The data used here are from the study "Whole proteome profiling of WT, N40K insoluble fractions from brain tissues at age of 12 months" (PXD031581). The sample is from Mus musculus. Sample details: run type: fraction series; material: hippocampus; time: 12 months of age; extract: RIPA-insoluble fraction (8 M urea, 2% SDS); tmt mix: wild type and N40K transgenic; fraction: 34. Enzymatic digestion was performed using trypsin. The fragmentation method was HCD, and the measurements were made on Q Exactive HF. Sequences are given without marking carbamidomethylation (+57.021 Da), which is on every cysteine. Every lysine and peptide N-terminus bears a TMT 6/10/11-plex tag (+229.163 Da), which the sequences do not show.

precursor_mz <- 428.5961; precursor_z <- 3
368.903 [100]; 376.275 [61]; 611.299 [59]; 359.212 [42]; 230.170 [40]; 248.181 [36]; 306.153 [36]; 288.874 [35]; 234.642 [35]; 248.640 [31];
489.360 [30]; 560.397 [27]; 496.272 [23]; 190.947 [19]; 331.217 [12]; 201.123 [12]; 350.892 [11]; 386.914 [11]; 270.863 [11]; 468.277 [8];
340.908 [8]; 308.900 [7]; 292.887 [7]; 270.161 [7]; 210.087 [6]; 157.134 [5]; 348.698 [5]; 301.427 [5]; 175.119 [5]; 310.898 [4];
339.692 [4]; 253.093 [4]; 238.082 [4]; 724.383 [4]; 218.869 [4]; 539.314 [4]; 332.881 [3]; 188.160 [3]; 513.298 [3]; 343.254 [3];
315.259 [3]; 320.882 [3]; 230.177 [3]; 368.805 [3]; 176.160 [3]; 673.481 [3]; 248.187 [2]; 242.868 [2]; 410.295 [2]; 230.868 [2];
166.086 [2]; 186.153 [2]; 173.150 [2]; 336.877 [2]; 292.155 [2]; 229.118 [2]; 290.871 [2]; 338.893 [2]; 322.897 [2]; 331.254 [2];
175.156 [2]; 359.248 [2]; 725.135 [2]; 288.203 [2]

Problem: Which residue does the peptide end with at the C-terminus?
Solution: The residue is lysine (K).

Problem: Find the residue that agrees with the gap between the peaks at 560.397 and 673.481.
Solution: The observed gap, 113.084, agrees with the residue mass of leucine or isoleucine (L/I), 113.084.

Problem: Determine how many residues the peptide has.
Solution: Number of residues: 7.

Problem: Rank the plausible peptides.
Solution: EHDIAIK 99%

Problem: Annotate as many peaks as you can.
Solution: y1 (376.275) | y2 (489.360) | y3 (560.397) | y4 (673.481) | b1 (359.212) | b2 (496.272) | b2++ (248.640) | b3 (611.299) | b3++ (306.153) | b4 (724.383) | y1-NH3 (359.248) | a1 (331.217) | a2 (468.277) | int(DI-CO) (201.123) | int(DI) (229.118) | int(HD) (253.093) | cleaved tag (230.170)

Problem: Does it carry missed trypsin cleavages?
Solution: Missed cleavages: none.

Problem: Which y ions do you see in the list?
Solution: y1, y2, y3 and y4.